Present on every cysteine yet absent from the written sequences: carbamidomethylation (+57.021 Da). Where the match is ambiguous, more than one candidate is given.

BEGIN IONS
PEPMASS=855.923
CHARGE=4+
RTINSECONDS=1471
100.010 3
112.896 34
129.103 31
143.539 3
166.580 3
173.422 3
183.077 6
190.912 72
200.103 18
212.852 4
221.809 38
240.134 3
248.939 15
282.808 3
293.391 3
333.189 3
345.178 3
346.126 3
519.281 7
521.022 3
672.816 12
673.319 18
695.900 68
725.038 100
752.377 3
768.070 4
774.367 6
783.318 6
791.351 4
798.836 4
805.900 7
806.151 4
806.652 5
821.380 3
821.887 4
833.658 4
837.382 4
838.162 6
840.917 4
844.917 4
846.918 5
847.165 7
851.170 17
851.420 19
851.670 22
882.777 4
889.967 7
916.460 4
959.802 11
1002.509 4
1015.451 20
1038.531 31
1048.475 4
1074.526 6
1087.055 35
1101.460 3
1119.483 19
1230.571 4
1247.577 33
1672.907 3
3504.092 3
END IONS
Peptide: AQTDKETSEEKPPAEGSEDPKKPPRPQEGTR picked at isotope +1 (confidence 0.90)
Calculated monoisotopic mass: 3418.6601 Da
Matched intensity: 60%
Protein: Testis-expressed protein 2 (TEX2, Q8IWB9)
Neutral mass: 3419.663 Da (M+1 peak)
Labelled peaks: 725.038 -> y20+++ | 695.900 -> y12++ | 1087.055 -> y20++ | 1247.577 -> b11 | 1038.531 -> y19++ | 851.670 -> prec-NH3++++ 13C | 1015.451 -> b19++ | 1119.483 -> b10 | 851.420 -> prec-NH3++++ | 200.103 -> b2 | 673.319 -> b6 | 851.170 -> prec-H2O++++ | 672.816 -> b12++ | 805.900 -> y29++++ | 519.281 -> y9++ | 889.967 -> y16++ | 774.367 -> b7 | 183.077 -> b2-NH3 | 882.777 -> y24+++ | 821.887 -> b15++ 13C | 806.151 -> y29++++ 13C | 916.460 -> y25+++ | 821.380 -> b15++ | 345.178 -> TDK internal | 333.189 -> y3 | 1101.460 -> b10-H2O | 346.126 -> SEE internal

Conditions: Sampled organism(s): Homo sapiens. Recorded for this sample: material: bladder tissue; method: LC-MS/MS, Q Exactive HF. Digest: trypsin. How were the ions fragmented? By HCD.